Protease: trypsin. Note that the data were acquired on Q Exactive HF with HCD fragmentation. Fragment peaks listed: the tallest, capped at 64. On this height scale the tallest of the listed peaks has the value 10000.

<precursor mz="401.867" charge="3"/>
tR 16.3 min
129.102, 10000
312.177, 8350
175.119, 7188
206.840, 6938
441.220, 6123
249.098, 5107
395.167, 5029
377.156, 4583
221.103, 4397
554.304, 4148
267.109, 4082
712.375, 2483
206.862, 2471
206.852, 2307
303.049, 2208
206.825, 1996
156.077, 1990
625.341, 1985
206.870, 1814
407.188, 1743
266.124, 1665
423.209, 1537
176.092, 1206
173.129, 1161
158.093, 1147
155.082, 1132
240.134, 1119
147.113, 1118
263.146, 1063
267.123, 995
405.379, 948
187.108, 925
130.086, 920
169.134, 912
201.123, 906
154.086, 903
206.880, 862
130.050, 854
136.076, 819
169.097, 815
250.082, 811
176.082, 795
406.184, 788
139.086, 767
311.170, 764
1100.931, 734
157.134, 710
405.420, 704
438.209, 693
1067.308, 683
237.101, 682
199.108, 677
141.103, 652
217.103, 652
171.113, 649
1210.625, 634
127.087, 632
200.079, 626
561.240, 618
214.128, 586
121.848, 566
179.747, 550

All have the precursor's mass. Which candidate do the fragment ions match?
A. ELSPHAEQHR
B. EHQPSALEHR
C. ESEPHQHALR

B fits best.

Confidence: very strong, 99%
Annotation:
- 158.093: y1-NH3
- 175.119: y1
- 249.098: b2-H2O
- 266.124: HQ internal
- 267.109: b2
- 312.177: y2
- 377.156: b3-H2O
- 395.167: b3
- 423.209: y3-H2O
- 441.220: y3
- 554.304: y4
- 561.240: b5-H2O
- 625.341: y5
- 712.375: y6